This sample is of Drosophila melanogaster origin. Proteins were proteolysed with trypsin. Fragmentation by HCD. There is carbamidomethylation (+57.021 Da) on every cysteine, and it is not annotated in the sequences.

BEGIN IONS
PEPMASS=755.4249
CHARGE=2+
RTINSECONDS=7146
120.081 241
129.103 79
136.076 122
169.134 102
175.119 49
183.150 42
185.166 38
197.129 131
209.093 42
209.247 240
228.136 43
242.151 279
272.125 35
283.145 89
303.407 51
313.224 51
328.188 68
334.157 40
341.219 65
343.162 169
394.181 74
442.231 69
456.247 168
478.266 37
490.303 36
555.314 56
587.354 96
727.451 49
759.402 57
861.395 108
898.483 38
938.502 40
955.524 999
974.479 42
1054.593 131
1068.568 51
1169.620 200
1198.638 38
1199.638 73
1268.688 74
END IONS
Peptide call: GAIVDVPVGDELLGR, good
Modified residues: none; Formula: C66H112N18O22; Precursor error: +10.2 ppm; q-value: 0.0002; Protein match: ATP synthase subunit alpha, mitochondrial (blw, P35381); Protein positions: 134-148; Organism: Drosophila melanogaster; Observed mass: 1508.835 Da; Peptide ends: one end was not made by the enzyme; Stretches of unproven order: G1-I3, P7-V8, G9-D10, E11-G14
Annotated peaks: 169.134 = int VP-CO | 175.119 = y1 | 197.129 = int VP | 242.151 = b3 | 272.125 = int VGD | 313.224 = a4 | 328.188 = int IVD | 341.219 = b4 | 456.247 = b5 | 478.266 = y9^2+ | 555.314 = b6 | 587.354 = y5 | 759.402 = y7 | 938.502 = y9-NH3 | 955.524 = y9 | 1054.593 = y10 | 1169.620 = y11 | 1268.688 = y12